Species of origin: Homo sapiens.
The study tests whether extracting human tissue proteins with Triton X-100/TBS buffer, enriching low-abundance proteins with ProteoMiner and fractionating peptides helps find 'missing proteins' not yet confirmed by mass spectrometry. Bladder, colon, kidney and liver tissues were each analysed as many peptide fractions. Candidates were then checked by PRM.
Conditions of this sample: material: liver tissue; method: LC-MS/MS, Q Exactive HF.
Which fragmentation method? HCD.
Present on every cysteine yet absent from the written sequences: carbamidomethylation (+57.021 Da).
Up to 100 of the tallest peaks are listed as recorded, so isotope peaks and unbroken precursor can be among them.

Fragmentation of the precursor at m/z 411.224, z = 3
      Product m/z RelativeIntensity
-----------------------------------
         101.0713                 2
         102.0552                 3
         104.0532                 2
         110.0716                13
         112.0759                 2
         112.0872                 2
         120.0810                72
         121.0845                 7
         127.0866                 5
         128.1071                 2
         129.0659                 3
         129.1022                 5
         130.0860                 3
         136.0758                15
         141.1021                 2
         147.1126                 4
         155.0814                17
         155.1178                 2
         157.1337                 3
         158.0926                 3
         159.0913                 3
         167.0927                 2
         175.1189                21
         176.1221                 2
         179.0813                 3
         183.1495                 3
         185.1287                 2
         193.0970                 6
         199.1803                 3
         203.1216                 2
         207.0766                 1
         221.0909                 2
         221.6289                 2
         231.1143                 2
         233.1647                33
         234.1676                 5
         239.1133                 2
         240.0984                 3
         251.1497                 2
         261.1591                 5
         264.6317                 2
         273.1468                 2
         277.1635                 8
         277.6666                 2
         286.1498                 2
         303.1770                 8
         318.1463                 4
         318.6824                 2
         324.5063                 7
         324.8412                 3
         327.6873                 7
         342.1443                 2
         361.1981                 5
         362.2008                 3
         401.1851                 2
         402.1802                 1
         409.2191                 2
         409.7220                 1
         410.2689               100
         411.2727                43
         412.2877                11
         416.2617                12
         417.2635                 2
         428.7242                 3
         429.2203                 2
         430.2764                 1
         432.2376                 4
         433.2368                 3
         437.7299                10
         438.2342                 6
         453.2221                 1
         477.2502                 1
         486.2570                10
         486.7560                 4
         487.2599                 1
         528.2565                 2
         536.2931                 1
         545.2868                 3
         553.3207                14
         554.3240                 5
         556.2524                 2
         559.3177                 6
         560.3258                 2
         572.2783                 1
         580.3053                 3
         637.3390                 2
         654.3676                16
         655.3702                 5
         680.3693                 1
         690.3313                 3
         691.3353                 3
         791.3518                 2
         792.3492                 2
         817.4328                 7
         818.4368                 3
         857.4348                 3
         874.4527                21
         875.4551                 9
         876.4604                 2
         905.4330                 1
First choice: LFPGYTHLQR (0.99)
Modified residues: none
Chemical formula: C58H86N16O14
Monoisotopic mass: 1230.6509 Da
Matched intensity: 60%
Species: Homo sapiens
Order taken from the database: L1-F2
Ion assignments:
101.07: Imm-Q
110.07: Imm-H
112.09: Imm-R-NH3
120.08: Imm-F
121.08: Imm-F 13C
127.09: PG-CO internal
136.08: Imm-Y
155.08: PG internal
158.09: y1-NH3
175.12: y1
176.12: y1 13C
193.10: GY-CO internal
221.09: GY internal
233.16: a2
234.17: a2 13C
239.11: TH internal
251.15: HL internal
261.16: b2
277.16: y4(2+)
277.67: y4(2+) 13C
286.15: y2-NH3
303.18: y2
318.15: PGY internal
318.68: y5-H2O(2+)
324.51: y8(3+)
324.84: y8(3+) 13C
327.69: y5(2+)
402.18: YTH internal
409.22: y6(2+)
409.72: y6(2+) 13C
416.26: y3
417.26: y3 13C
428.72: y7-H2O(2+)
429.22: y7-NH3(2+)
437.73: y7(2+)
438.23: y7(2+) 13C
477.25: y8-H2O(2+)
486.26: y8(2+)
486.76: y8(2+) 13C
487.26: y8(2+) 13C2
536.29: y4-NH3
553.32: y4
554.32: y4 13C
556.25: PGYTH internal
637.34: y5-NH3
654.37: y5
655.37: y5 13C
817.43: y6
818.44: y6 13C
874.45: y7
875.46: y7 13C
876.46: y7 13C2